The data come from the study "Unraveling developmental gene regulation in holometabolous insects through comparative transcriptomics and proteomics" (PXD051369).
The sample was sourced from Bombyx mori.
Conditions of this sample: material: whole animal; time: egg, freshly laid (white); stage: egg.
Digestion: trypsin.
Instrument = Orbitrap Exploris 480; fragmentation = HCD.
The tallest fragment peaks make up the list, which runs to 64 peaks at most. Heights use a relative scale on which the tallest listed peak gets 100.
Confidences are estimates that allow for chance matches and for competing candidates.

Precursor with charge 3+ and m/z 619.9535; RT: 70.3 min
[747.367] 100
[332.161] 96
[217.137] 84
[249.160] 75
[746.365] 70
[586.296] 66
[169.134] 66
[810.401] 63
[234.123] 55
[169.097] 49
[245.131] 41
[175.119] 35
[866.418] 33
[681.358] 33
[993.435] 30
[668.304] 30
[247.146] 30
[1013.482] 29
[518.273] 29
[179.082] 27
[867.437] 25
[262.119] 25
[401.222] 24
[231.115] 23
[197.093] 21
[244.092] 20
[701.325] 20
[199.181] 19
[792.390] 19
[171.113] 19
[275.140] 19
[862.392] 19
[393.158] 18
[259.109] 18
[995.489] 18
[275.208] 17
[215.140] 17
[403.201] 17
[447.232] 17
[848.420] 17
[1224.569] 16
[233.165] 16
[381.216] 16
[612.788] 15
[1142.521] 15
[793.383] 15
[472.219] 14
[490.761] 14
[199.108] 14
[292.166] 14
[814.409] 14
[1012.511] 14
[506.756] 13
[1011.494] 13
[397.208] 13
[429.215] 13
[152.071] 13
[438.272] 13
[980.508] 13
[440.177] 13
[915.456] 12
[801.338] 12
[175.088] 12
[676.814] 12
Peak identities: 175.12 -> y1 | 234.12 -> a2 | 262.12 -> b2 | 393.16 -> b3 | 429.22 -> y5-H2O | 447.23 -> y5 | 612.79 -> y13++ | 668.30 -> y14-NH3++ | 676.81 -> y14++ | 747.37 -> y8 | 848.42 -> y9 | 995.49 -> y10 | 1224.57 -> y13
Peptide matches:
  NFMIQGGDFTKGDGTGGR - 0.90
PTMs: none
Mass error: -4.8 ppm
Backbone bonds with an ion: 9 of 17
Measured neutral mass: 1856.839 Da